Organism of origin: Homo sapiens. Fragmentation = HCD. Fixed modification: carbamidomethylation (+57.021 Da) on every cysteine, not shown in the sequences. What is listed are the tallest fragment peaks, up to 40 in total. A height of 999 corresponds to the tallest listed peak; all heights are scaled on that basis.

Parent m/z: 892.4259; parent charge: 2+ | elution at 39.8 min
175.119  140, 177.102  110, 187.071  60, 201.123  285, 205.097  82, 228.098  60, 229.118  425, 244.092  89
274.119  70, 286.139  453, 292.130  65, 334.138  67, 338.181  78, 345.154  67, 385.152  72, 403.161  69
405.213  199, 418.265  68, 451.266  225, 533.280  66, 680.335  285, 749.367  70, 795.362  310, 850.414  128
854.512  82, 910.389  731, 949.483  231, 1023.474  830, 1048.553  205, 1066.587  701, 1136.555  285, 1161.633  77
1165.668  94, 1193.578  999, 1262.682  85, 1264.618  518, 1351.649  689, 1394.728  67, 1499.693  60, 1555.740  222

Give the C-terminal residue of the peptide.
R, that is, arginine.

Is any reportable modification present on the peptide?
No, none to report.

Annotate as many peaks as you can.
y1 +R	175.119
y2 +Y	338.181
y3 +L	451.266
y5 +ND	680.335
y6 +D	795.362
y7 +D	910.389
y8 +I	1023.474
y9 +L	1136.555
y10 +G	1193.578
y11 +A	1264.618
y12 +S	1351.649
y14 +GF	1555.740
b2 +VE	229.118
b3 +G	286.139
a2	201.123
internal GF-CO	177.102
internal EG	187.071
internal GF	205.097
internal GFS-H2O	274.119
internal GFS	292.130
internal EGF	334.138

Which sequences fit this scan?
VEGFSAGLIDDNDLYR (confidence 0.99)

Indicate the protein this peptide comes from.
Ubiquitin-conjugating enzyme E2 G1 (UBE2G1, P62253), residues 22 to 37.

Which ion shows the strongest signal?
At m/z 1193.578 the ion is y10, which denotes the last 10 residues (GLIDDNDLYR), charge 1+.